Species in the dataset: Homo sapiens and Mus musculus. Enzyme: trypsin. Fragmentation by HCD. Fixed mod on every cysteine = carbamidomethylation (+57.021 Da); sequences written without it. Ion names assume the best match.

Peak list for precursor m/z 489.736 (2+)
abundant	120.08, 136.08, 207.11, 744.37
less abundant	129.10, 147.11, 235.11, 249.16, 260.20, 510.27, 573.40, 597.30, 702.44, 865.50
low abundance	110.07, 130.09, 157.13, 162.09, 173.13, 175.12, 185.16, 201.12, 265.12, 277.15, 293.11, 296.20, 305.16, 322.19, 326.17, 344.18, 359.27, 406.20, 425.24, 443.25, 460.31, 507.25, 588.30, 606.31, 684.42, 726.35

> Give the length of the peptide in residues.
It has 8 residues.

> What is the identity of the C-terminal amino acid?
Arginine, symbol R.

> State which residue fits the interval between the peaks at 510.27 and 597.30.
The distance between the peaks is 87.03, which fits the residue mass of serine (S), 87.03.

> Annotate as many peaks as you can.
{"imm. F": 120.08, "y1+": 175.12, "a2+": 207.11, "b2+": 235.11, "y2-NH3+": 305.16, "y2+": 322.19, "y4+": 510.27, "y5+": 597.30, "y6-H2O+": 726.35, "y6+": 744.37}

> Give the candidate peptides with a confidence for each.
1. SFFSSTFR: 0.99
Likely also present: IYELTVLK/2 at m/z 489.80, with y1+ 147.11, y2+ 260.20, b2+ 277.15, y3+ 359.27, b3+ 406.20, y4+ 460.31, y5+ 573.40, y6+ 702.44, y7+ 865.50